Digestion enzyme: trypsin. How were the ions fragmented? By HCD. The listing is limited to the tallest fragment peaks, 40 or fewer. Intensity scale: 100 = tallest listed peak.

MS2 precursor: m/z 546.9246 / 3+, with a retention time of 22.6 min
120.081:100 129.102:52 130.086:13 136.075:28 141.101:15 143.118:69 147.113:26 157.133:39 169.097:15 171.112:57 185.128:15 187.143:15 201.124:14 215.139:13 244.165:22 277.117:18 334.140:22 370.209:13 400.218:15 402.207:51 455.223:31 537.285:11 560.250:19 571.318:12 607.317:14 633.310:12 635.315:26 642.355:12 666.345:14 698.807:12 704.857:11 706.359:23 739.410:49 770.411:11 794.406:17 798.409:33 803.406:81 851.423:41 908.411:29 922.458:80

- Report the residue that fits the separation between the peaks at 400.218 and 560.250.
  A gap of 160.032 fits cysteine (C) with carbamidomethylation, residue mass 160.031.

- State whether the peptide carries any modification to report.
  Yes, the peptide bears carbamidomethylation on C5 and oxidation on M12.

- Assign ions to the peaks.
  147.113 is y1, 635.315 is y5, 706.359 is y6, 803.406 is y7, 402.207 is y7²⁺, 215.139 is b2, 400.218 is b4, 560.250 is b5, 129.102 is y1-H2O, 130.086 is y1-NH3, 571.318 is y5-CH4SO, 642.355 is y6-CH4SO, 739.410 is y7-CH4SO, 370.209 is y7-CH4SO²⁺, 187.143 is a2, 120.081 is F immonium

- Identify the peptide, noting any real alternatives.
  1. ITNAC[Carbamidomethyl]FEPANQM[Oxidation]VK [99%]